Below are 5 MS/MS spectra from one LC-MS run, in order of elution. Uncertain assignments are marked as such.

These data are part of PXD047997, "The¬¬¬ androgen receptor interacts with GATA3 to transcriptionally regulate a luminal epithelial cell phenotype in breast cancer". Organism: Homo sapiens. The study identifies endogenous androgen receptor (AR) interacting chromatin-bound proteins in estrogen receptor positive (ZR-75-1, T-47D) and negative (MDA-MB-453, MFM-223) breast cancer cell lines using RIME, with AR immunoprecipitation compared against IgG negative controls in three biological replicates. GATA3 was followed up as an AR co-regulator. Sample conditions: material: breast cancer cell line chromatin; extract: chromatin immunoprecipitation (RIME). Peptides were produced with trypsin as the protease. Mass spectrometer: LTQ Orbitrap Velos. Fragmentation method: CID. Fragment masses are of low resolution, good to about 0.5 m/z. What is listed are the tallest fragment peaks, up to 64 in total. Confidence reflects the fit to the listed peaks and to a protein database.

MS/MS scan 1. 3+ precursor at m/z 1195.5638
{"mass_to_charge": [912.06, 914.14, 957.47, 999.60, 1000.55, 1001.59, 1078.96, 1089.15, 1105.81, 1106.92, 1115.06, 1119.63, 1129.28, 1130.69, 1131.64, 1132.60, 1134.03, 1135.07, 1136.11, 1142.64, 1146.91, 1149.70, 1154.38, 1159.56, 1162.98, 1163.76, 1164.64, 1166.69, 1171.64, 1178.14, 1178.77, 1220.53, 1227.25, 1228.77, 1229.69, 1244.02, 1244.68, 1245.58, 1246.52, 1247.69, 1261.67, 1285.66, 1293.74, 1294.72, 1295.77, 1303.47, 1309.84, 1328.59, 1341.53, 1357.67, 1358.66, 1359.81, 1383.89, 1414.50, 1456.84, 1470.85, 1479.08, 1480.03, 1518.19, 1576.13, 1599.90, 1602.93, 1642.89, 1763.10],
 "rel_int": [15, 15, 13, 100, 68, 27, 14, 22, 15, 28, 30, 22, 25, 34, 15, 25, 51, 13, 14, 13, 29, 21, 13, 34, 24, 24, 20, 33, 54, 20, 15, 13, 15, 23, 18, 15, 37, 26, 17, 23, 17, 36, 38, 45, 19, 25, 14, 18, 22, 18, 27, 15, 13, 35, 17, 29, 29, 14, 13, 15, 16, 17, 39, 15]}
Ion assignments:
999.60: y8
1130.69: y9
1244.68: y10
1357.67: y11
1470.85: y12
1599.90: y13
1763.10: y14
1220.53: y20^2
1134.03: y28^3
912.06: b16^2
1293.74: b22^2
1000.55: y8 iso1
1131.64: y9 iso1
1245.58: y10 iso1
Putative peptide: ADAQQNKFNKDQQ[Deamidated]SAFYEILNMPNLNEEQR
Match probability: 0.30
Other contenders: ADAQQNKFNKDQ[Deamidated]QSAFYEILNMPNLNEEQR 0.20; ADAQQNKFN[Deamidated]KDQQSAFYEILNMPNLNEEQR 0.10; ADAQQN[Deamidated]KFNKDQQSAFYEILNMPNLNEEQR 0.10; something else 0.30

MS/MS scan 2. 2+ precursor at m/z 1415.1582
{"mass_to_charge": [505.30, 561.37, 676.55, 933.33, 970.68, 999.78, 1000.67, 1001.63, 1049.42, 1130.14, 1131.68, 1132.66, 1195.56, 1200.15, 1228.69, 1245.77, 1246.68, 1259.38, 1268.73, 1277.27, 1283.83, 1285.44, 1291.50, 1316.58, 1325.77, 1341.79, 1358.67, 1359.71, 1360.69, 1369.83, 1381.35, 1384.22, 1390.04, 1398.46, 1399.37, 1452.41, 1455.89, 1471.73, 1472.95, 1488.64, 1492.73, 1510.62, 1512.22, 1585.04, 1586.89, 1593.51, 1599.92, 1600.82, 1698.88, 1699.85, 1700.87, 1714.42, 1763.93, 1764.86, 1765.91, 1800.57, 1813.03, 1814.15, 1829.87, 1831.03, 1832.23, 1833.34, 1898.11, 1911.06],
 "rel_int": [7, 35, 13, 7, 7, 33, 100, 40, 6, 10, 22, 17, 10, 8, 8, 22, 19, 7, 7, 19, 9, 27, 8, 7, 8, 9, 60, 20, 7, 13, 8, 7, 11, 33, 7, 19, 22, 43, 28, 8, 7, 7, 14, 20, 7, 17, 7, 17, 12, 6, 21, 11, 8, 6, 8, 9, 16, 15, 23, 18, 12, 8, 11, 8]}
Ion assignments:
561.37: y4
676.55: y5
1000.67: y8
1131.68: y9
1245.77: y10
1358.67: y11
1600.82: y13
1763.93: y14
1911.06: y15
1341.79: y22^2
505.30: b4
1698.88: b14
1829.87: b15
1228.69: y10-NH3
1049.42: b9-NH3
1471.73: y12 or b12
1001.63: y8 iso1
1132.66: y9 iso1
1246.68: y10 iso1
1359.71: y11 iso1
1699.85: b14 iso1
1764.86: y14 iso1
1831.03: b15 iso1
Putative peptide: FNKDQQSAFYEILNMPNLN[Deamidated]EEQR
Match probability: 0.75
Other contenders: FNKDQQSAFYEILNMPNLNEEQ[Deamidated]R 0.15; FNKDQQSAFYEILNMPN[Deamidated]LNEEQR 0.10
Organism: Staphylococcus aureus

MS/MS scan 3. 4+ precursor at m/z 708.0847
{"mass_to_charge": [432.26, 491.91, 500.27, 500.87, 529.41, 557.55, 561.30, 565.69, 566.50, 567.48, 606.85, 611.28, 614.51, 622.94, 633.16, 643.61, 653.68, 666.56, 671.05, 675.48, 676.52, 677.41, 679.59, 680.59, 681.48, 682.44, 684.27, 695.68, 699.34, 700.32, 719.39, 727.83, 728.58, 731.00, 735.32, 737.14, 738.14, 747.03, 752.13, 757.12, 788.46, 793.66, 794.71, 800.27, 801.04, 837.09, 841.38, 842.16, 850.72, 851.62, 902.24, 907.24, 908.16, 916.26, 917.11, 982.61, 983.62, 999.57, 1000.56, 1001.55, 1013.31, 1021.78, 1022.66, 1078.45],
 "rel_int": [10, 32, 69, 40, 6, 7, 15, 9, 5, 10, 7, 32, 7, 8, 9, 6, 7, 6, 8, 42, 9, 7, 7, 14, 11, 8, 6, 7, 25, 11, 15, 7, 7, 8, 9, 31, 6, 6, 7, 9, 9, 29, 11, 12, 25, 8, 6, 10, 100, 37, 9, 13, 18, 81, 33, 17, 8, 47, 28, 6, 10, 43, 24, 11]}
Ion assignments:
432.26: y3
561.30: y4
675.48: y5
788.46: y6
999.57: y8
500.27: y8^2
622.94: y10^2
679.59: y11^2
680.59: b11^2
737.14: b12^2
793.66: b13^2
850.72: b14^2
916.26: b15^2
1021.78: b17^2
1078.45: b18^2
676.52: y5 iso1
1000.56: y8 iso1
Putative peptide: FNKDQQ[Deamidated]SAFYEILNMPNLNEEQR
Match probability: 0.35
Other contenders: FN[Deamidated]KDQQSAFYEILNMPNLNEEQR 0.35; FNKDQ[Deamidated]QSAFYEILNMPNLNEEQR 0.20
Organism: Staphylococcus aureus

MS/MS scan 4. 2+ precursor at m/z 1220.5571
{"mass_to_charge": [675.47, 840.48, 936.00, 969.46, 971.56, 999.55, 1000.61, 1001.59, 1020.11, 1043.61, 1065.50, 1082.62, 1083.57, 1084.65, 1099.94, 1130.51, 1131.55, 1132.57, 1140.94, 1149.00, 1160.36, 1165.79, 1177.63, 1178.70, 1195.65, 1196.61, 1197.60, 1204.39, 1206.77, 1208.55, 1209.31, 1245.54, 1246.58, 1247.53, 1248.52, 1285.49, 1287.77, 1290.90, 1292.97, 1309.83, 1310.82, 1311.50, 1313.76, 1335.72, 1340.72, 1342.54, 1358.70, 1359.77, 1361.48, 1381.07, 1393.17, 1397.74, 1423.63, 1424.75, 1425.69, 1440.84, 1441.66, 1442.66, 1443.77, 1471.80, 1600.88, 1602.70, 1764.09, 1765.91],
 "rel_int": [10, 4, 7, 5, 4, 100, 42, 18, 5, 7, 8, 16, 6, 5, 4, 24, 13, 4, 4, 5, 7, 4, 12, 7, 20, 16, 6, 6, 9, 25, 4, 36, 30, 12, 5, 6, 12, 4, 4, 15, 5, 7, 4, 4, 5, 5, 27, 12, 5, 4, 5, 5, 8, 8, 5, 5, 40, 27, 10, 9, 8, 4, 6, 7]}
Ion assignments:
675.47: y5
999.55: y8
1130.51: y9
1245.54: y10
1358.70: y11
1471.80: y12
1600.88: y13
840.48: b7
969.46: b8
1082.62: b9
1195.65: b10
1441.66: b12
1765.91: b15
1340.72: y11-H2O
1065.50: b9-NH3
1177.63: b10-H2O
1423.63: b12-H2O
1000.61: y8 iso1
1083.57: b9 iso1
1131.55: y9 iso1
1196.61: b10 iso1
1246.58: y10 iso1
1359.77: y11 iso1
1442.66: b12 iso1
Putative peptide: DQQSAFYEILN[Deamidated]MPNLNEEQR
Match probability: 0.85
Other contenders: something else 0.15
Organism: Staphylococcus aureus

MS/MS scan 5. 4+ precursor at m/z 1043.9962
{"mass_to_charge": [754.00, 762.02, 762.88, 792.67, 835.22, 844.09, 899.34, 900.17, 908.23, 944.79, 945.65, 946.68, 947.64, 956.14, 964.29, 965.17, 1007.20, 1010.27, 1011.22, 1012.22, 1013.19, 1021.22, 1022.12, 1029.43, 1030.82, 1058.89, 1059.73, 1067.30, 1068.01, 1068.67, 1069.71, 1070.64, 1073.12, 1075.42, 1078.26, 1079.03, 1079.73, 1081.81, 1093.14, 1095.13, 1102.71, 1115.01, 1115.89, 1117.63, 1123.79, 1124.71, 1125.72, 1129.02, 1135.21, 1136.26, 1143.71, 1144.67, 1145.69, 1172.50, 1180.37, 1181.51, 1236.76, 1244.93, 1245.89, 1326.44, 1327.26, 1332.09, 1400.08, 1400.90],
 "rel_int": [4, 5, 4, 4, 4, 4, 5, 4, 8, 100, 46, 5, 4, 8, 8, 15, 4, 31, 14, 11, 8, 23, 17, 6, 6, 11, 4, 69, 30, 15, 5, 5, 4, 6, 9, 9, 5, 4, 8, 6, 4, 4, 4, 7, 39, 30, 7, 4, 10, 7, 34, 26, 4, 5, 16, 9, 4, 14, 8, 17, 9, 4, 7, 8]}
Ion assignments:
944.79: y16^2
1010.27: y17^2
1067.30: y18^2
1180.37: y20^2
1244.93: y21^2
1326.44: y22^2
908.23: b15^2
964.29: b16^2
1021.22: b17^2
1078.26: b18^2
1143.71: b19^2
1172.50: b10-H2O
1123.79: y19^2 or y28^3
Putative peptide: ADN[Deamidated]NFNKEQQNAFYEILNMPNLNEEQRN[Deamidated]GFIQSLK
Match probability: 0.10
Other contenders: ADNNFNKEQQN[Deamidated]AFYEILNMPNLNEEQRN[Deamidated]GFIQSLK 0.10; ADNN[Deamidated]FNKEQQNAFYEILNMPNLNEEQRN[Deamidated]GFIQSLK 0.10; ADNNFN[Deamidated]KEQQNAFYEILNMPNLNEEQRN[Deamidated]GFIQSLK 0.05; something else 0.65